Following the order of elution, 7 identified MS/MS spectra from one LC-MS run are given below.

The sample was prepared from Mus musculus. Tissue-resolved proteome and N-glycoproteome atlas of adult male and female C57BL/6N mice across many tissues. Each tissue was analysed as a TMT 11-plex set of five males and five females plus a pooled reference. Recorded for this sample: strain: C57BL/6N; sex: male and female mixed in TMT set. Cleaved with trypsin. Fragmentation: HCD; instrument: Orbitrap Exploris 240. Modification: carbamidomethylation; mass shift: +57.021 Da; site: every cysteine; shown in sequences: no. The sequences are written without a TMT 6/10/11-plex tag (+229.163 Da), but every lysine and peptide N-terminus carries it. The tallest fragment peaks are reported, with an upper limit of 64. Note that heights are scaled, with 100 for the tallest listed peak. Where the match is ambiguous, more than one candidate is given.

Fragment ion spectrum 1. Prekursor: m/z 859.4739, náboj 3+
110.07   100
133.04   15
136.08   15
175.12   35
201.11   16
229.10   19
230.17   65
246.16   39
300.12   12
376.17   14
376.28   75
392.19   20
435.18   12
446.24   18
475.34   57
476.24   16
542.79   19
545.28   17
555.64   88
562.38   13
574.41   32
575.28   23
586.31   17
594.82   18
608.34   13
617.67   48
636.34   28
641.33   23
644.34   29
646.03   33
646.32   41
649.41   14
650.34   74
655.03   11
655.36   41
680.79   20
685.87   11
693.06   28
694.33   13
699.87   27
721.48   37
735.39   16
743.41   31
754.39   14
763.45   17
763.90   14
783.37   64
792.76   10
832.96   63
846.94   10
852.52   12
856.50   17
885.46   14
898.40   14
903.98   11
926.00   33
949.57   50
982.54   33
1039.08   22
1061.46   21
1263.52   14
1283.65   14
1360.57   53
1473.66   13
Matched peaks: 376.28 y1, 475.34 y2, 574.41 y3, 721.48 y4, 852.52 y5, 949.57 y6, 542.79 b7++, 586.31 b8++, 650.34 b9++, 699.87 b10++, 735.39 b11++, 763.90 b12++, 641.33 b9-H2O++, 376.17 int. PMF, 110.07 imm(H), 230.17 whole tag
Proposed sequence: RGHVFEESQVAGTPMFVVK (prob. 0.99)
Bonds covered: 12 of 18
Species: Mus musculus
Looks chimeric with: DAEVVLCGGTESMSQSPYCVR (3+, m/z 858.73): 175.12 y1, 545.28 b3, 644.34 b4, 694.33 y5, 743.41 b5, 856.50 b6

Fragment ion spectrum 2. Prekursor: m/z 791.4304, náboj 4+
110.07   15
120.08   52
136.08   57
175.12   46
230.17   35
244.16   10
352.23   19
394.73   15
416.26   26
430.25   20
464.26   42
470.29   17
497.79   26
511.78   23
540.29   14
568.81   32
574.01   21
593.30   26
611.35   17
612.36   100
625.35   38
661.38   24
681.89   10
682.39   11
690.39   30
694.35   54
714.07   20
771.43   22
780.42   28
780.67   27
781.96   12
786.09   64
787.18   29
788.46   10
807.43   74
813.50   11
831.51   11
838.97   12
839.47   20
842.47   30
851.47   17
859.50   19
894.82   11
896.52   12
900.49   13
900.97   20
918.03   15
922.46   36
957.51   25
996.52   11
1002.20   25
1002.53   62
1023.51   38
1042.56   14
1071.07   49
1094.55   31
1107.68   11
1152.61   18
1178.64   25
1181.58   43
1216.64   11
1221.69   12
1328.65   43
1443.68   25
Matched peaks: 175.12 y1, 464.26 y4, 593.30 y5, 694.35 y6, 807.43 y7, 922.46 y8, 1023.51 y9, 1094.55 y10, 1181.58 y11, 1328.65 y12, 1443.68 y13, 900.97 y14++, 957.51 y15++, 1042.56 y17++, 1071.07 y18++, 1152.61 y19++, 1216.64 y21++, 244.16 b2++, 788.46 b5, 394.73 b5++, 859.50 b6, 430.25 b6++, 511.78 b7++, 540.29 b8++, 568.81 b9++, 625.35 b10++, 681.89 b11++, 574.01 b12+++, 918.03 b13++, 612.36 b13+++, 661.38 b14+++, 690.39 b15+++, 714.07 b16+++, 1178.64 b18++, 786.09 b18+++, 900.49 b21+++, 470.29 b2-NH3, 771.43 b5-NH3, 842.47 b6-NH3, 831.51 a6, 787.18 prec-NH3++++, 120.08 imm(F), 136.08 imm(Y), 230.17 whole tag, 682.39 b11++ isotope
Proposed sequence: RTPFGAYGGLLKDFSATDLTEFAAR (prob. 0.99)
Bonds covered: 20 of 24
Species: Mus musculus

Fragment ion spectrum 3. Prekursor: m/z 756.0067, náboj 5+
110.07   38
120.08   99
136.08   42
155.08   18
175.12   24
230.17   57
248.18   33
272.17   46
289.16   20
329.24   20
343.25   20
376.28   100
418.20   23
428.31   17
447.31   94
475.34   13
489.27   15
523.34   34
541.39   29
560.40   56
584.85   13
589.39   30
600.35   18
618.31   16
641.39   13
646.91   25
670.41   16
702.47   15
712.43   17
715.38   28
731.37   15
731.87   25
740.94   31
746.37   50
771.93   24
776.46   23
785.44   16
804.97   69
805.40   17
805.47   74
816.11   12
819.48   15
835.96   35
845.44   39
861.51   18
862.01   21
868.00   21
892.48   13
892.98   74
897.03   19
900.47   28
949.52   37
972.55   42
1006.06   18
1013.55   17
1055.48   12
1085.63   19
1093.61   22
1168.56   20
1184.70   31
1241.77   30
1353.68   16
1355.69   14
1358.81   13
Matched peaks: 376.28 y1, 475.34 y2, 589.39 y3, 702.47 y4, 489.27 b2, 618.31 b3, 746.37 b4, 845.44 b5, 120.08 imm(F), 136.08 imm(Y), 230.17 whole tag
Proposed sequence: MQEQVPGFTPGLAILQVGDRDDSNLYINVK (prob. 0.90)
Bonds covered: 8 of 29
Species: Mus musculus
Looks chimeric with: VVLPTFILEPR (2+, m/z 756.97): 175.12 y1, 272.17 y2, 428.31 b2, 541.39 b3, 972.55 y8, 1085.63 y9, 1184.70 y10, 1241.77 b9

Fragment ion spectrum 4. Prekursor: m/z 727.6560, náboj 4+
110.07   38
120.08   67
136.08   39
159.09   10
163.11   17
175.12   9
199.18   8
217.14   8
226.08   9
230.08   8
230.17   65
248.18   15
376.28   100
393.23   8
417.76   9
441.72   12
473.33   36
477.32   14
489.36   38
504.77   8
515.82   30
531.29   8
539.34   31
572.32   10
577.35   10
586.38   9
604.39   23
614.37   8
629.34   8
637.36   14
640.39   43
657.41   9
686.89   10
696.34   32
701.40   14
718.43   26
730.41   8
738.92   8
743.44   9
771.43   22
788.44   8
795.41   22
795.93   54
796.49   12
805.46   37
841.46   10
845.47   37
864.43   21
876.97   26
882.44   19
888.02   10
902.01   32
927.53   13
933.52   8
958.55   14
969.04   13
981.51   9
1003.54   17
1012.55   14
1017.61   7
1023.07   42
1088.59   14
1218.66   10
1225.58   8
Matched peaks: 376.28 y1, 539.34 y2, 640.39 y3, 771.43 y4, 393.23 b1, 696.34 b4, 795.41 b5, 882.44 b6, 981.51 b7, 1225.58 b9, 841.46 b11++, 876.97 b12++, 933.52 b13++, 969.04 b14++, 1012.55 b15++, 864.43 b6-H2O, 1003.54 b15-H2O++, 586.38 int. EVK, 657.41 int. EVKA, 701.40 int. DEVK, 136.08 imm(Y), 230.17 whole tag
Proposed sequence: YSTDVSVDEVKALASLMTYK (prob. 0.99)
Bonds covered: 15 of 19
Species: Mus musculus

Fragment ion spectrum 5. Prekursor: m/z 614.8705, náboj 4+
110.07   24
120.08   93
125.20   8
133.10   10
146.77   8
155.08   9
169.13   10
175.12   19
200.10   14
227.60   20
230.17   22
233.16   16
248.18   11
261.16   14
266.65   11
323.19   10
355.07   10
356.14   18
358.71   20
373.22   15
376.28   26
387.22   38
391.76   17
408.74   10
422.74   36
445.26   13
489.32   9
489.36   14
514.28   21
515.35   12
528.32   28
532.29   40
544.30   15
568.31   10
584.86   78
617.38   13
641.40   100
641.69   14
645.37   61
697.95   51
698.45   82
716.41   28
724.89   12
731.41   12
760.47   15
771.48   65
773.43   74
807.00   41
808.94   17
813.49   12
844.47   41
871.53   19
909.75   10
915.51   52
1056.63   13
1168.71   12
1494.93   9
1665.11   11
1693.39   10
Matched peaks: 175.12 y1, 391.76 y4++, 528.32 y6++, 1168.71 y7, 584.86 y7++, 641.40 y8++, 697.95 y9++, 771.48 y10++, 807.00 y11++, 445.26 b2, 532.29 b3, 645.37 b4, 716.41 b5, 773.43 b6, 844.47 b7, 915.51 b8, 515.35 y2-NH3, 514.28 b3-H2O, 617.38 a4, 200.10 int. AGA, 233.16 int. FL-CO, 261.16 int. FL, 110.07 imm(H), 120.08 imm(F), 230.17 whole tag, 698.45 y9++ isotope
Proposed sequence: NTSLAGAAFLLLCLLHKR (prob. 0.99)
Bonds covered: 13 of 17

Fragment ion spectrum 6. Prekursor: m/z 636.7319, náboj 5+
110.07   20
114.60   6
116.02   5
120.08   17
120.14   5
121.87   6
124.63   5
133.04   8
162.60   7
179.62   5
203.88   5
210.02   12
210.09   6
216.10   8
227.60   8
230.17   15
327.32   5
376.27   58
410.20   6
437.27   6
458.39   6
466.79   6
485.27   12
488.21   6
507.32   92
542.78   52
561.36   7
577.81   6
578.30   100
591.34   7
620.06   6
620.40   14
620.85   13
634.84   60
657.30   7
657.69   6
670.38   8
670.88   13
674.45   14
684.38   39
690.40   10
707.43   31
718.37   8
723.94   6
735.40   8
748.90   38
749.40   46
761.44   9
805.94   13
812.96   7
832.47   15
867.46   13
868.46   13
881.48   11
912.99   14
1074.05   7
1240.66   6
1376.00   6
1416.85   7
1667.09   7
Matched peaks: 376.27 y1, 507.32 y2, 620.40 y3, 707.43 y4, 867.46 y5, 690.40 b4, 761.44 b5, 832.47 b6, 485.27 b7++, 542.78 b8++, 578.30 b9++, 634.84 b10++, 684.38 b11++, 748.90 b12++, 912.99 b16++, 868.46 b15-H2O++, 216.10 int. NT, 110.07 imm(H), 120.08 imm(F), 133.04 imm(C(cam)), 230.17 whole tag, 749.40 b12++ isotope
Proposed sequence: FEALAAHDALVELSGAMNTAACSLMK (prob. 0.99)
Bonds covered: 15 of 25
Species: Mus musculus

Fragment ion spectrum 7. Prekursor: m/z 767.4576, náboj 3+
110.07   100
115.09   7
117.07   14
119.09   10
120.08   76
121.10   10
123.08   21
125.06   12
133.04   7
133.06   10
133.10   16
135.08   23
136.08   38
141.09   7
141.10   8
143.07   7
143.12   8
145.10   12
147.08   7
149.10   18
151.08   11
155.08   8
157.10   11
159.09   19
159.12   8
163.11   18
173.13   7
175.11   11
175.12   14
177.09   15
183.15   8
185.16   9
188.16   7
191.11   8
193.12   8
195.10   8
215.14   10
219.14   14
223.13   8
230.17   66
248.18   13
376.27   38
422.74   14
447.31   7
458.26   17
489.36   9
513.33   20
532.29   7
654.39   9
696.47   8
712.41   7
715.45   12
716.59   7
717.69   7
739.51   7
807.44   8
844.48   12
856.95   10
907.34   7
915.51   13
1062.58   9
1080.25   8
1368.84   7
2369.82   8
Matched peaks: 376.27 y1, 513.33 y2, 739.51 y4, 532.29 b3, 844.48 b7, 915.51 b8, 1062.58 b9, 110.07 imm(H), 120.08 imm(F), 133.04 imm(C(cam)), 230.17 whole tag
Proposed sequence: NTSLAGAAFLLLCLLHK (prob. 0.90)
Bonds covered: 7 of 16